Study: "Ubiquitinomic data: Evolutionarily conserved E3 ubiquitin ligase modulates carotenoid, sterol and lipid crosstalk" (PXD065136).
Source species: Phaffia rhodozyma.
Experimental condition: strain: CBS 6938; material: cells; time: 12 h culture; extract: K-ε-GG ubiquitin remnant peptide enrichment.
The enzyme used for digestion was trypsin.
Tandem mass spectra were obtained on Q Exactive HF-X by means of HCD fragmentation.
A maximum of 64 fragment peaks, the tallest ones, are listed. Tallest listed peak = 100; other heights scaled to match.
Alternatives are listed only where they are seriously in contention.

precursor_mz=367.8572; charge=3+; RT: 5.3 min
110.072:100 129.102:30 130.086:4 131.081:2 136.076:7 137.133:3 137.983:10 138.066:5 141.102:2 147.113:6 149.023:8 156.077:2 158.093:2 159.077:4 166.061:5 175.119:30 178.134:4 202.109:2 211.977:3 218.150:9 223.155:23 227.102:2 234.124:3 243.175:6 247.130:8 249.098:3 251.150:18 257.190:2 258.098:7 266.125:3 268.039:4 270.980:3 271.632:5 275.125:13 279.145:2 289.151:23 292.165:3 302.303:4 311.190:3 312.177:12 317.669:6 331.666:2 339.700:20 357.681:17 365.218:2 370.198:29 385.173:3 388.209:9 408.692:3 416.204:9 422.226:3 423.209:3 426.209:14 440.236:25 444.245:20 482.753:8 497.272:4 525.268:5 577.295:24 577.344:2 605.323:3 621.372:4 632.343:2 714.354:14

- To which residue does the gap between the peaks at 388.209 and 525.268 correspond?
  Spacing 137.059 -> histidine (H), residue mass 137.059.

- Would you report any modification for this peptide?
  No.

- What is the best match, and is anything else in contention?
  HIHHHQHR
Conf.: 99%

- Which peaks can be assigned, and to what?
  {"immonium H": 110.072, "y1-NH3": 158.093, "y1": 175.119, "a2": 223.155, "internal-HH-CO": 247.130, "b2": 251.150, "internal-HQ": 266.125, "internal-HH": 275.125, "y4++": 289.151, "y2": 312.177, "b5++": 331.666, "y5++": 357.681, "b3-H2O": 370.198, "b3": 388.209, "y3-H2O": 422.226, "y3-NH3": 423.209, "y6++": 426.209, "y3": 440.236, "y7++": 482.753, "a4": 497.272, "b4": 525.268, "y4": 577.295, "y5": 714.354}